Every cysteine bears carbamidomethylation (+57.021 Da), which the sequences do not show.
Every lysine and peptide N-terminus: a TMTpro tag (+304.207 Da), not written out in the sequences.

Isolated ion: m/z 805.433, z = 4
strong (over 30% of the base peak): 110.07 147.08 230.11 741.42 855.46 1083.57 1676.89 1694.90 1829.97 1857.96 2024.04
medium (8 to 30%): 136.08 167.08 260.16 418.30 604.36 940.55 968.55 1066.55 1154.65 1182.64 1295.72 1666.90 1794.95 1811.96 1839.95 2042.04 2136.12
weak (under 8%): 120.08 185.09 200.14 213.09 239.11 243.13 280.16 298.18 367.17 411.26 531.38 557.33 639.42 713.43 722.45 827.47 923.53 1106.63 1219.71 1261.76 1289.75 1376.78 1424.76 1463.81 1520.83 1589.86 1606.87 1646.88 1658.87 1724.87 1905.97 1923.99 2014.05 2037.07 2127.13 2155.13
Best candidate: unknown
Precursor neutral mass: 3217.703 Da

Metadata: The sample material stems from Rattus norvegicus. For digestion, trypsin was used. For these measurements the instrument was Orbitrap Exploris 480. Peaks come from MaxQuant's processed lists, in which most multiply charged fragments are given as 1+.